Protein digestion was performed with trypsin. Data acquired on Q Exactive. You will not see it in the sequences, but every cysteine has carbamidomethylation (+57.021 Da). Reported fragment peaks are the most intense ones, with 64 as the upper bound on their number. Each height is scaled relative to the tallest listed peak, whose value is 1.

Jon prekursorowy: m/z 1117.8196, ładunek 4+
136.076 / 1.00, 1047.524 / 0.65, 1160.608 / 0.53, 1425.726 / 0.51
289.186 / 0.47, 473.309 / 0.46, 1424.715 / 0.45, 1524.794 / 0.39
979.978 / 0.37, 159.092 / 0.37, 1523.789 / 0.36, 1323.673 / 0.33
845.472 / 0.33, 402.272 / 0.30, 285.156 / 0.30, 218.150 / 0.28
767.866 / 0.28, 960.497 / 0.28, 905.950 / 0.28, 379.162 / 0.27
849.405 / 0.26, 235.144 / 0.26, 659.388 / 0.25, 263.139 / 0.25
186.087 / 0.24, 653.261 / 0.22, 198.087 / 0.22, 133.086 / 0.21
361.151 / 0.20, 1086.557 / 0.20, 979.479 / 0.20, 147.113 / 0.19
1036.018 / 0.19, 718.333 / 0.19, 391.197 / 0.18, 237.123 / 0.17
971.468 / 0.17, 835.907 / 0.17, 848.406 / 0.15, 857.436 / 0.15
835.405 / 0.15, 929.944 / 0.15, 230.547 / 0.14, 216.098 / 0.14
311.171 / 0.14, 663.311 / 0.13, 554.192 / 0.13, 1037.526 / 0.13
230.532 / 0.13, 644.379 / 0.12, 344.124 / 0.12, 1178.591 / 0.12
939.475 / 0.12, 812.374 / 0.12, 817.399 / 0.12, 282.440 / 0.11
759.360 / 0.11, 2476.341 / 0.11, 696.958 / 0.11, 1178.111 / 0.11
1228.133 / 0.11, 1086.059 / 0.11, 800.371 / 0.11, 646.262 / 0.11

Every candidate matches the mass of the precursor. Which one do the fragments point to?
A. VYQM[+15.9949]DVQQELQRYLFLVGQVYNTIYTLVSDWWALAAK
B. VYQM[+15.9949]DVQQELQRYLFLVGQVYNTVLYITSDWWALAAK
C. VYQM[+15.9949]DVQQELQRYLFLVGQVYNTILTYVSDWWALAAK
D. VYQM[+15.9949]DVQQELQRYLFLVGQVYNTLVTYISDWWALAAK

D

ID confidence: 0.99
Ion assignments:
  136.076 Y immonium
  1047.524 y9
  1160.608 y10
  1425.726 y12 13C
  289.186 y3
  473.309 y5
  1424.715 y12
  1524.794 y13 13C
  979.978 b15²⁺ 13C
  159.092 W immonium
  1523.789 y13
  1323.673 y11
  845.472 y7
  402.272 y4
  285.156 int. VGQ
  218.150 y2
  767.866 b12²⁺
  960.497 y8
  905.950 b14²⁺
  379.162 int. YNT
  849.405 b13²⁺
  235.144 a2
  659.388 y6
  263.139 b2
  186.087 int. GQ
  653.261 b5
  198.087 int. NT-H2O
  361.151 int. YNT-H2O
  979.479 b15²⁺
  147.113 y1
  1036.018 b16²⁺
  391.197 b3
  216.098 int. NT
  554.192 int. YQM[+15.9949]D
  759.360 b12-NH3²⁺
  1178.111 b19²⁺